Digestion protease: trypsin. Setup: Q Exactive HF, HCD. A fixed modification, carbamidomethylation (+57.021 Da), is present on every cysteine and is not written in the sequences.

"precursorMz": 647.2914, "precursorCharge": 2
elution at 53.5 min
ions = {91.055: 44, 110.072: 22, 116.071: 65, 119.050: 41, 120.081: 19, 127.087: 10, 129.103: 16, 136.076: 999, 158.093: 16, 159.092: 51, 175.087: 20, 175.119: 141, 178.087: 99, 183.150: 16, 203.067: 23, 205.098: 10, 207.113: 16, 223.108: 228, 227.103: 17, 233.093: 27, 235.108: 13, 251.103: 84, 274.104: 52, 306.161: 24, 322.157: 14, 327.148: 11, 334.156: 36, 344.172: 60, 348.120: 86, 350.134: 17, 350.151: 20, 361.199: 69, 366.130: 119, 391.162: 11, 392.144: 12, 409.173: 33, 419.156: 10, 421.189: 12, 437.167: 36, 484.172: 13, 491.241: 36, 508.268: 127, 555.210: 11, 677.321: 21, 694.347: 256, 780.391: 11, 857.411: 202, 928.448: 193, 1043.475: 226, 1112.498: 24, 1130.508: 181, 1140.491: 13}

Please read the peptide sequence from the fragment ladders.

The 2+ precursor ion, m/z 647.2914, has neutral mass 1292.568 Da.

y series | from C-terminus | start H2O + H+ (19.018):
y1 175.119: +156.101 = R
y2 361.199: +186.080 = W
y3 508.268: +147.069 = F
y4 694.347: +186.079 = W
y5 857.411: +163.064 = Y
y6 928.448: +71.037 = A
y7 1043.475: +115.027 = D
y8 1130.508: +87.033 = S
The whole peptide (MH+) lies 163.07 above the last y ion, matching Y

Start at 1.007 (a proton) and follow the b series from the N-terminus:
b2 251.103: +250.096 = a gap (could be S + Y, in either order)
b3 366.130: +115.027 = D
b4 437.167: +71.037 = A

The peptide matched here is YSDAYWFWR; its mass is calculated as 1292.561 Da.

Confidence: 99%
Interpreted peaks: imm. F at 120.081; imm. Y at 136.076; y1-NH3 at 158.093; imm. W at 159.092; y1 at 175.119; internal SD at 203.067; internal AY-CO at 207.113; a2 at 223.108; b2-H2O at 233.093; internal AY at 235.108; b2 at 251.103; internal SDA at 274.104; internal WF-CO at 306.161; internal YW-CO at 322.157; internal WF at 334.156; y2-NH3 at 344.172; b3-H2O at 348.120; internal DAY at 350.134; internal YW at 350.151; y2 at 361.199; b3 at 366.130; a4 at 409.173; b4-H2O at 419.156; internal AYW at 421.189; b4 at 437.167; y3-NH3 at 491.241; y3 at 508.268; y4-NH3 at 677.321; y4 at 694.347; y5 at 857.411; y6 at 928.448; y7 at 1043.475; y8-H2O at 1112.498; y8 at 1130.508